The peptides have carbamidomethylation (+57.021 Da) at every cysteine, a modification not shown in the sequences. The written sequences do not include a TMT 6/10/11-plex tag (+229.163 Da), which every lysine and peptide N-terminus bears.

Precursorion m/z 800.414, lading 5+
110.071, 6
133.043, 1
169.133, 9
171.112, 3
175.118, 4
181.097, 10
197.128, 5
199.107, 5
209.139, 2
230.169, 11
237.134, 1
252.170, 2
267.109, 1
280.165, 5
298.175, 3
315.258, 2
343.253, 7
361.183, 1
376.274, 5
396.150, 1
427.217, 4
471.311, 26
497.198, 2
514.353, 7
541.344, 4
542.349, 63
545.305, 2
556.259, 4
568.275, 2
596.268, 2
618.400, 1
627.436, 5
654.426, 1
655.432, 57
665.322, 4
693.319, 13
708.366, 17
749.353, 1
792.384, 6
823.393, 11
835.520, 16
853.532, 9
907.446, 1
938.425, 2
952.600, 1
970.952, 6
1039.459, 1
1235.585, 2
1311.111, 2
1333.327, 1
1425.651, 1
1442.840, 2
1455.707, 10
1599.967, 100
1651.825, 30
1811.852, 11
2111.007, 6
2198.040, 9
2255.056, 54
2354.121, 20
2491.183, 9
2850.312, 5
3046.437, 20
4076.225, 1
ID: IQALPTVPVTEEHVGSGLECPVCKDDYALGER, firm
PTMs: only the fixed ones
Chemical formula: C168[13C]8H283N43[15N]2O56S2
Calculated mass: 3997.0331 Da
Share of listed intensity explained: 78%
Backbone bonds with an ion: 22 of 31
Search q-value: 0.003
Protein: E3 ubiquitin-protein ligase RNF126 (RNF126, Q9BV68)
Location: 210-241
Taxon: Homo sapiens
Order not fixed by the main ion series: P5-T6, P8-V9, T10-E12, G17-L18, P21-V22, C23-K24, A28-L29, G30-E31
Fragment assignments:
* 110.071 = imm H
* 133.043 = imm C(cam)
* 169.133 = int(VP-CO)
* 171.112 = int(GL)
* 175.118 = y1
* 181.097 = y3^2
* 197.128 = int(VP)
* 199.107 = int(PT)
* 209.139 = int(HV-CO)
* 230.169 = cleaved tag
* 237.134 = int(HV)
* 267.109 = int(EH)
* 280.165 = int(PTV-H2O)
* 298.175 = int(PTV)
* 315.258 = a1
* 343.253 = b1
* 361.183 = y3
* 396.150 = int(EEH)
* 427.217 = int(PVTE)
* 471.311 = b2
* 497.198 = int(TEEH)
* 514.353 = a3
* 542.349 = b3
* 545.305 = y5
* 556.259 = int(PVTEE)
* 627.436 = a4
* 655.432 = b4
* 693.319 = int(PVTEEH)
* 708.366 = y6
* 823.393 = y7
* 835.520 = b6-H2O
* 853.532 = b6
* 938.425 = y8
* 952.600 = b7
* 970.952 = y14^2
* 1425.651 = y23^2
* 1455.707 = y10
* 1651.825 = y12
* 1811.852 = y13
* 2111.007 = y16
* 2198.040 = y17
* 2255.056 = y18
* 2354.121 = y19
* 2491.183 = y20
* 2850.312 = y23
* 3046.437 = y25

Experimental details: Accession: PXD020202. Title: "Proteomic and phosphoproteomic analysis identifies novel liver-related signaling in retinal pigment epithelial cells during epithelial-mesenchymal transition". The material is from Homo sapiens. Sample details: strain: hiPSC-derived retinal pigment epithelium (from IMR-90 fibroblast iPSCs); material: cells. The peptides result from digestion with trypsin. Instrument: Q Exactive. The peak lists were processed by MaxQuant, which moves fragments of known charge to their 1+ m/z.